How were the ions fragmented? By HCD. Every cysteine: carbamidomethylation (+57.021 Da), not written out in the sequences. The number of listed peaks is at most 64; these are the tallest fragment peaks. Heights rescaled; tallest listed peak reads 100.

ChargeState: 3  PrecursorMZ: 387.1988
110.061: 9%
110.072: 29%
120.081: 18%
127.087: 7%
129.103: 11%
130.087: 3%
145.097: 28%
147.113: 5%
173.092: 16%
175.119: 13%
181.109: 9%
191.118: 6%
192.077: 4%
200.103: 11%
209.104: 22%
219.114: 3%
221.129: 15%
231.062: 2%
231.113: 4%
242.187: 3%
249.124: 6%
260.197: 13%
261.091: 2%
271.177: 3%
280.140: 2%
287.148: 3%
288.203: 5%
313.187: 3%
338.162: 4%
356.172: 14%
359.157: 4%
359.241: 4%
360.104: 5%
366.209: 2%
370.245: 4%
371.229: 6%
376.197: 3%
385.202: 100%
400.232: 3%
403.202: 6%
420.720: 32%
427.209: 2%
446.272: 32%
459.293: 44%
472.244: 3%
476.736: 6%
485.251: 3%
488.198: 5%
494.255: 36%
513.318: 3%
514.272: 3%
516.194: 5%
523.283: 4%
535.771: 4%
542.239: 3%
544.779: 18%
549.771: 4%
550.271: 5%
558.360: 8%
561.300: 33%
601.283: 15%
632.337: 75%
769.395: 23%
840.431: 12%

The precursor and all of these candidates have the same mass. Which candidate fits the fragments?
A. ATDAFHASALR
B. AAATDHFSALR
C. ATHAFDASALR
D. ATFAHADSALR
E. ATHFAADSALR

Best fit: D

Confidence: 99%
Identified fragments:
ion	m/z
imm. H	110.072
imm. F	120.081
a(2)	145.097
b(2)	173.092
y(1)	175.119
int AH-CO	181.109
int FA-CO	191.118
int AH	209.104
int FA	219.114
int TF-CO	221.129
int TF-H2O	231.113
int TF	249.124
y(2)-NH3	271.177
int AHA	280.140
y(2)	288.203
int FAH	356.172
y(3)	359.241
y(7)-H2O^2	376.197
y(7)^2	385.202
y(8)^2	420.720
int FAHA	427.209
y(4)	446.272
y(9)-H2O^2	485.251
y(9)^2	494.255
y(10)-H2O^2	535.771
y(10)^2	544.779
y(5)	561.300
y(6)	632.337
y(7)	769.395
y(8)	840.431